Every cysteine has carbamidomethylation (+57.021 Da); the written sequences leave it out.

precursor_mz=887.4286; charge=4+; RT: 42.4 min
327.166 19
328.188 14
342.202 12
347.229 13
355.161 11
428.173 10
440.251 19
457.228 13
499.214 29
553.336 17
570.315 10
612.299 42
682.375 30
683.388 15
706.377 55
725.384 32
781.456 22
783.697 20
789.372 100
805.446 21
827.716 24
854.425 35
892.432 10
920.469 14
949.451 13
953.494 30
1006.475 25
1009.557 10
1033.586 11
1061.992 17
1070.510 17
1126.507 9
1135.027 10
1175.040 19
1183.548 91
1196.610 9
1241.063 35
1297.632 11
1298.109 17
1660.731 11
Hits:
#1 GDPSAALLEVLDPEQNNTFSDHYLDVPFDLSK (0.99)
Modifications: none
Elemental formula: C158H236N38O55
Precursor error: +0.4 ppm
Share of listed intensity explained: 82%
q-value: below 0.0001
Observed mass: 3545.685 Da
Residues the ladder does not order: G1-A6, T18-H22, Y23-L24, P27-D29, L30-K32
Peak assignments: 327.166 is int(PSAA), 328.188 is int(VLD), 342.202 is int(LEV), 347.229 is y3, 355.161 is int(PEQ), 440.251 is int(PSAAL), 457.228 is int(EVLD), 499.214 is b6, 553.336 is int(PSAALL), 612.299 is b7, 706.377 is y6, 725.384 is b8, 789.372 is y20+++, 805.446 is y7, 827.716 is y21+++, 854.425 is b9, 892.432 is y15++, 920.469 is y8, 949.451 is y16++, 953.494 is b10, 1006.475 is y17++, 1061.992 is y18-NH3++, 1070.510 is y18++, 1126.507 is y19-NH3++, 1135.027 is y19++, 1175.040 is y20-NH3++, 1183.548 is y20++, 1196.610 is y10, 1241.063 is y21++

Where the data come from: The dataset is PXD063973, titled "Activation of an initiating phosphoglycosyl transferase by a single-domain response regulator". Organism of origin: Myxococcus xanthus DK 1622. Cells grown exponentially in 1% CTT broth; whole-cell SLS lysis, trypsin digest and DIA, or biotin labelling, streptavidin pull-down and on-bead digest with DDA; nanoLC C18, Orbitrap Exploris 480, HCD. Sample details: strain: DK1622 background; material: cells. The digest was prepared with trypsin. Which instrument and fragmentation? Orbitrap Exploris 480 and HCD.